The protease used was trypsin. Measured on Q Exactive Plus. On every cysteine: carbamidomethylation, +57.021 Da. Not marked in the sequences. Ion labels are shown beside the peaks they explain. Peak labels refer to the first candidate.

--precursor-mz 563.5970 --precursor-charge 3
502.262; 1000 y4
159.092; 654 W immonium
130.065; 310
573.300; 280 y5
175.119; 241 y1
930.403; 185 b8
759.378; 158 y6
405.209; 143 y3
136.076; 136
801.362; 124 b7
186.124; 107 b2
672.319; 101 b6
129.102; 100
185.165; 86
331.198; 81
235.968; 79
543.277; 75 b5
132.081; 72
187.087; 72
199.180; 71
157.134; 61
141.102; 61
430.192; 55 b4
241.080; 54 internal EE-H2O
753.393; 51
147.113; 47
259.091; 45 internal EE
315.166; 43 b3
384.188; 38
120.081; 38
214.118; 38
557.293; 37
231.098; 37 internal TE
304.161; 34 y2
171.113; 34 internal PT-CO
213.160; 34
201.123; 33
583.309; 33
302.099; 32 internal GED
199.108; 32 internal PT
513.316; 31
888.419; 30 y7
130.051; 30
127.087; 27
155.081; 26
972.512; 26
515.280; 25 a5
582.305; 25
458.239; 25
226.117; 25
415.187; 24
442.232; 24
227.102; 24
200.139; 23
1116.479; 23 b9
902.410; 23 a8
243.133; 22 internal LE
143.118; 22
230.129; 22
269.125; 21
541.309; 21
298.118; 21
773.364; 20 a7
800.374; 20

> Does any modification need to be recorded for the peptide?
No modifications to list.

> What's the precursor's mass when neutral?
First m/z − 1.00728, then × 3: 1687.769 Da.

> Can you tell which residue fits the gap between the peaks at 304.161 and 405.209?
The peaks are 101.048 apart, matching threonine (T) with residue mass 101.048.

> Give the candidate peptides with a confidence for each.
KGEDLEEEWAPTER (99%)

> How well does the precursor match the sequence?
We calculate m/z 563.5969, so the error is +0.1 ppm.

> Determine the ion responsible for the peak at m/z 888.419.
m/z 888.419: y7, the last 7 residues (EWAPTER), charge 1+.